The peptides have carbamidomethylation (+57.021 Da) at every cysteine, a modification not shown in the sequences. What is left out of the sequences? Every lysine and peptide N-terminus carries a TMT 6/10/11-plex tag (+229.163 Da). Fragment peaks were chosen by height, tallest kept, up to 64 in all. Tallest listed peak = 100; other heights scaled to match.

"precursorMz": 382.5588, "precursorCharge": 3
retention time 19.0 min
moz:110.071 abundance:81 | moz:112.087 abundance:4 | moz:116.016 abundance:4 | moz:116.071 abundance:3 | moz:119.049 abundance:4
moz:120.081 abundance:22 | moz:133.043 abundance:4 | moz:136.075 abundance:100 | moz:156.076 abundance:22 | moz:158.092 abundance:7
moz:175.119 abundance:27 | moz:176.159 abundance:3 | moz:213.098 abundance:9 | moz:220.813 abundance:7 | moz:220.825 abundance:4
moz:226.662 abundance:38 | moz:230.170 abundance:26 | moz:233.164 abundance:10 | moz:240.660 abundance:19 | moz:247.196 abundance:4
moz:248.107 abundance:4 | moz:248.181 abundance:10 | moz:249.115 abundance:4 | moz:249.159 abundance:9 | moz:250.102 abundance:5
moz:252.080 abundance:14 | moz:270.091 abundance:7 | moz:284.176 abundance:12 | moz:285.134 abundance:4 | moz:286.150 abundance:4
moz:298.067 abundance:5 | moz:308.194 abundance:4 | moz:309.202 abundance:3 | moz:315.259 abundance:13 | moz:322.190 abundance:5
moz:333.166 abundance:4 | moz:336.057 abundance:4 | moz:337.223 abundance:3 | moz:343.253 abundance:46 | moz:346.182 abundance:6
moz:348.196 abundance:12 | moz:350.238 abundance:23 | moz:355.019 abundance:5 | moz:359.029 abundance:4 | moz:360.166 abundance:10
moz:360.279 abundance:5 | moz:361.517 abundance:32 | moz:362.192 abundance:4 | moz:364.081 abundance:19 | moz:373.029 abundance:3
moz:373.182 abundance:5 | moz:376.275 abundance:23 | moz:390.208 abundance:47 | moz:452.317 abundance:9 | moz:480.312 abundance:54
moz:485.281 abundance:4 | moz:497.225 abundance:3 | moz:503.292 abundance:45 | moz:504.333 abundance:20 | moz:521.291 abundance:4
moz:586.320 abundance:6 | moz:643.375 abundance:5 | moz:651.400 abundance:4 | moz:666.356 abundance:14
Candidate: LHYLSQR
How sure: 95%
Matched intensity: 55% | Bond coverage: 5 of 6 | From protein: Phage shock protein operon transcriptional activator (pspF, A0ABX6NK02) | Location: 54-60 | Neutral mass: 1144.655 Da | Order not fixed by the main ion series: S5-Q6
Marked peaks:
mz,ion
175.119,y1
390.208,y3
503.292,y4
666.356,y5
343.253,b1
480.312,b2
240.660,b2^2
643.375,b3
322.190,b3^2
158.092,y1-NH3
286.150,y2-NH3
373.182,y3-NH3
485.281,y4-H2O
315.259,a1
452.317,a2
110.071,immonium H
112.087,immonium R-NH3
136.075,immonium Y
230.170,tag ion

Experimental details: organism=Oceanidesulfovibrio marinus. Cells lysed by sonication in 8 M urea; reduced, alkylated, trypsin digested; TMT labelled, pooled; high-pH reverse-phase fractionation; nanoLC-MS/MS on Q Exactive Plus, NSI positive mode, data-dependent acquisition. Sample conditions: run type: fraction series; strain: CS1; material: cells. Protein digestion was performed with trypsin. Run on Q Exactive Plus, fragmented with HCD.